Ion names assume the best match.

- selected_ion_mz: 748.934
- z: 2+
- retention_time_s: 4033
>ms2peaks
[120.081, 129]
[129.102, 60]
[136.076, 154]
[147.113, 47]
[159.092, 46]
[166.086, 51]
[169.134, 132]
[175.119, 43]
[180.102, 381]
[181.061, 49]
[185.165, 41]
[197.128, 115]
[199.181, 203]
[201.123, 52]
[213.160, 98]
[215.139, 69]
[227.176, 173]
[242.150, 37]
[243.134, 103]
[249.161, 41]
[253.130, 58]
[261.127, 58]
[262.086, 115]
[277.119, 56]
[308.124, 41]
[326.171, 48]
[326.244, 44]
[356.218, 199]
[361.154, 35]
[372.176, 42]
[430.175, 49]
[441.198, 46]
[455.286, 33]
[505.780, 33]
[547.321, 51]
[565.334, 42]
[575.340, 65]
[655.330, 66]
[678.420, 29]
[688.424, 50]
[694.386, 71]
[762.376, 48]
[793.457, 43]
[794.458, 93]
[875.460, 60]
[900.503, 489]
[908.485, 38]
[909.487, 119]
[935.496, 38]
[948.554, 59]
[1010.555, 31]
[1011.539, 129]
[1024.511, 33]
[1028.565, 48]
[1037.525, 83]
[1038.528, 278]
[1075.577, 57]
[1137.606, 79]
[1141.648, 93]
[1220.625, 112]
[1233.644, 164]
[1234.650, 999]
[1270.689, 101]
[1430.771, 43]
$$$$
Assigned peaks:
1234.65 → b11-NH3
900.50 → y8
199.18 → a2
356.22 → b3
227.18 → b2
1011.54 → y9-NH3
243.13 → IE internal
1270.69 → y11
1141.65 → y10
215.14 → IE-CO internal
655.33 → PDISLE internal
575.34 → y5
129.10 → y1-H2O
201.12 → IS internal
688.42 → y6
1028.57 → y9
326.17 → PDI internal
147.11 → y1
242.15 → IQ internal
505.78 → y9-H2O(2+)
1010.56 → y9-H2O
Top candidate: LIEIQPDISLEVK, 0.99
Monoisotopic mass: 1495.8498 Da
Explained intensity: 48%
Bonds covered: 7 of 12
Measured neutral mass: 1495.853 Da
Stretches of unproven order: P6-D7, S9-V12

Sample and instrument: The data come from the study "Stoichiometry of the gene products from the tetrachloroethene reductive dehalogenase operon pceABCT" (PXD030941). Peptides were generated by digestion with trypsin. Data acquired on Orbitrap Exploris 480.